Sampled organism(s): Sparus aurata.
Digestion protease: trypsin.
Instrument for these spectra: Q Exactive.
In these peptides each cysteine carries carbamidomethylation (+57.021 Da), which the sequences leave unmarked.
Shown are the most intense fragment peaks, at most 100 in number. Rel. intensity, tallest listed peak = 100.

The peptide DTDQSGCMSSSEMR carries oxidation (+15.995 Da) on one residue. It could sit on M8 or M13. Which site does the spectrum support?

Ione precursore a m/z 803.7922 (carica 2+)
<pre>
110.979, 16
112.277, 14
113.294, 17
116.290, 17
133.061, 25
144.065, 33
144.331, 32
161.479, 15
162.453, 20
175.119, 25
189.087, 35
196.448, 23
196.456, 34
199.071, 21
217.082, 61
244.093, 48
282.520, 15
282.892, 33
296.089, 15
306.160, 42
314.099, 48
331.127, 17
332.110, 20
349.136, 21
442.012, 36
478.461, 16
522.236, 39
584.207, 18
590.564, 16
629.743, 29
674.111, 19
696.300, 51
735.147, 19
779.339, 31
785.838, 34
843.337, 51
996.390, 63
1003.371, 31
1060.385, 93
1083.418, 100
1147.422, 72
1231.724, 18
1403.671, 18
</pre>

Ion(s) y2 at 306.160, y4 at 522.236 and y6 at 696.300: match for M8, no match for M13. The modified site is M8, giving DTDQSGCM(ox)SSSEMR.

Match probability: 0.99
Labelled peaks: y1 175.119, a2 189.087, b2-H2O 199.071, b2 217.082, internal-DQ 244.093, y2 306.160, b3-H2O 314.099, internal-DQS 331.127, b3 332.110, y4 522.236, y6 696.300, y7-CH4SO 779.339, y7 843.337, y9-CH4SO 996.390, y8 1003.371, y9 1060.385, y10-CH4SO 1083.418, y10 1147.422